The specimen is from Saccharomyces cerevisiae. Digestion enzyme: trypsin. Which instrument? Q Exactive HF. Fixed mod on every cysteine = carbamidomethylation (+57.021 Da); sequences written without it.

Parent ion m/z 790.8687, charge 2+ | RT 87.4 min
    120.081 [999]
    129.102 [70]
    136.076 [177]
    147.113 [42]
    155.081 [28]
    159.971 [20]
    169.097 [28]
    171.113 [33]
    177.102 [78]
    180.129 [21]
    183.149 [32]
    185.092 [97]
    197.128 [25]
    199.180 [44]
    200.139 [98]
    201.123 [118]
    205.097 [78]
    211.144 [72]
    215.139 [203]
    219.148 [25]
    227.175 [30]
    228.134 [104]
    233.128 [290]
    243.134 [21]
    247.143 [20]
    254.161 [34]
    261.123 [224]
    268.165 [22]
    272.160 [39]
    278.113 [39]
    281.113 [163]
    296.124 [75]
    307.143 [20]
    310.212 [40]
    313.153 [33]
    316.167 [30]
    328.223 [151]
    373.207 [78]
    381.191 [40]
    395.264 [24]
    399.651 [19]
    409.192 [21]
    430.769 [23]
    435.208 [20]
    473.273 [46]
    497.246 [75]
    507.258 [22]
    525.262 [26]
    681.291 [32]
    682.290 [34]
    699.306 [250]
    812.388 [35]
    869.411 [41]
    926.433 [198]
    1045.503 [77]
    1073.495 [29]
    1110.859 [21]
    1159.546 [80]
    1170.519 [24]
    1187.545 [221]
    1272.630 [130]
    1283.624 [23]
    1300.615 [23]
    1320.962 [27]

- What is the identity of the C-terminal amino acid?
  D = aspartate.

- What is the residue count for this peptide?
  The peptide is 16 residues long.

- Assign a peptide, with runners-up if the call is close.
  RPGADSDIGGFGGLFD
Estimated confidence: 99%
Other contenders: none in contention

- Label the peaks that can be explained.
  120.08 imm F, 155.08 internal-PG, 171.11 internal-IG, 177.10 internal-GF-CO, 205.10 internal-GF, 228.13 internal-IGG, 254.16 b2+, 281.11 y2+, 435.21 b9++, 497.25 b5+, 681.29 b7-H2O+, 699.31 b7+, 812.39 b8+, 869.41 b9+, 926.43 b10+, 1045.50 a11+, 1073.50 b11+, 1159.55 a13+, 1170.52 b13-NH3+, 1187.55 b13+, 1272.63 a14+, 1300.62 b14+

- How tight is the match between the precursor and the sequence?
  Calculation gives m/z 790.8706, hence an error of -2.4 ppm.

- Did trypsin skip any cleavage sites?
  Zero missed sites.

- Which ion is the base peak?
  That's imm F at m/z 120.081, in other words the immonium ion of phenylalanine.

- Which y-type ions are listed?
  y2.